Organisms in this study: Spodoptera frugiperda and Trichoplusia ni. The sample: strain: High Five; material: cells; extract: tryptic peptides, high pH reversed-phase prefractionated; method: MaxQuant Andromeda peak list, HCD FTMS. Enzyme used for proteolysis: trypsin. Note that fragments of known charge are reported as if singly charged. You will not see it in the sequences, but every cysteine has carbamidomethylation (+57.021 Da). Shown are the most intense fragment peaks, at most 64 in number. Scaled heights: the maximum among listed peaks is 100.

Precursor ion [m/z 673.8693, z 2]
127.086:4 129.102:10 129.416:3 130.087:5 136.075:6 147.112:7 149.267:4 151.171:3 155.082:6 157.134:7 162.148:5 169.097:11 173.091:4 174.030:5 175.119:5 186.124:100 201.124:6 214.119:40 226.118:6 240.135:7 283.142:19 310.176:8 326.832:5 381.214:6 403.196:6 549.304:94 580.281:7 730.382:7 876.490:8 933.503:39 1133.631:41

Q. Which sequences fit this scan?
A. NVSLGN[Deamidated]VIPAAYK [strong, 95%]

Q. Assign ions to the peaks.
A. y1 at 147.112; y2 at 310.176; y3 at 381.214; y5 at 549.304; y8 at 876.490; y9 at 933.503; y11 at 1133.631; b2 at 214.119; y1-H2O at 129.102; y1-NH3 at 130.087; b3-H2O at 283.142; a2 at 186.124; int(PA) at 169.097; int(SL) at 201.124; int(PAA) at 240.135; int(PAAY) at 403.196; Y immonium at 136.075

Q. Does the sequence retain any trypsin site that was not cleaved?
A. None present.